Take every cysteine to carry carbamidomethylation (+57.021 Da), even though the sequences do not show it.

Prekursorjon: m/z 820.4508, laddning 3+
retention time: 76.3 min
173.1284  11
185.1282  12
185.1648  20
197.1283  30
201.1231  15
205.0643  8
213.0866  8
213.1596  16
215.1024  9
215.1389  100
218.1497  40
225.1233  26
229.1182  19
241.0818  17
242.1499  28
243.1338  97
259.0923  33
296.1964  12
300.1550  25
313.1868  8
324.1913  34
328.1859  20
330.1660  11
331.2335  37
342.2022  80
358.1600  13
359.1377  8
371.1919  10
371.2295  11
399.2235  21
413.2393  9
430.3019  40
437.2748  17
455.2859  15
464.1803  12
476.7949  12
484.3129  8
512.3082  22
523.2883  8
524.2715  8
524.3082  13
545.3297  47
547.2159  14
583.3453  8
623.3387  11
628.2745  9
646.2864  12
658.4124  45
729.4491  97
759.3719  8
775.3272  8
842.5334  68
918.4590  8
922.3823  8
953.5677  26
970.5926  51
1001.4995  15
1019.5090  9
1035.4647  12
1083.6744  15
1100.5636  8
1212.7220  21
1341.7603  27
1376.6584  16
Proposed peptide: EIVISTGM(ox)ATVEEIQLALDVLAK (0.99)
Calculated mass: 2458.3240 Da | Matched intensity: 85% | Bonds covered: 16 of 22 | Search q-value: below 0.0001 | Protein: Sialic acid synthase NeuB (neuB, B6EHB9) | Location: 141-163 | Taxon: Aliivibrio salmonicida | Residues the ladder does not order: E1-I2, S5-A9, A22-K23
Peak identities: 218.1497 -> y2 +AK | 331.2335 -> y3 +L | 430.3019 -> y4 +V | 545.3297 -> y5 +D | 658.4124 -> y6 +L | 729.4491 -> y7 +A | 842.5334 -> y8 +L | 970.5926 -> y9 +Q | 1083.6744 -> y10 +I | 1212.7220 -> y11 +E | 1341.7603 -> y12 +E | 243.1338 -> b2 +EI | 342.2022 -> b3 +V | 455.2859 -> b4 +I | 918.4590 -> b9 | 1019.5090 -> b10 +T | 1376.6584 -> b13 +VEE | 201.1231 -> y2-NH3 | 953.5677 -> y9-NH3 | 476.7949 -> y9-H2O^2 | 225.1233 -> b2-H2O | 324.1913 -> b3-H2O | 437.2748 -> b4-H2O | 524.3082 -> b5-H2O | 1001.4995 -> b10-H2O | 1100.5636 -> b11-H2O | 215.1389 -> a2 | 185.1282 -> internal-LA | 185.1648 -> internal-IV-CO | 205.0643 -> internal-GM(ox) | 213.1596 -> internal-IV | 215.1024 -> internal-DV | 229.1182 -> internal-VE | 241.0818 -> internal-EE-H2O | 242.1499 -> internal-IQ | 259.0923 -> internal-EE | 300.1550 -> internal-ALD | 313.1868 -> internal-QLA | 328.1859 -> internal-LDV | 330.1660 -> internal-TVE | 358.1600 -> internal-VEE | 371.1919 -> internal-EIQ | 399.2235 -> internal-ALDV | 413.2393 -> internal-LALD

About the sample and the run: Source species: Aliivibrio salmonicida LFI1238. Sample details: strain: LFI1238; medium: minimal medium with 1% beta-chitin as sole carbon source; time: mid-exponential phase. enzyme=trypsin. The spectra come from Q Exactive, and fragmentation was by HCD.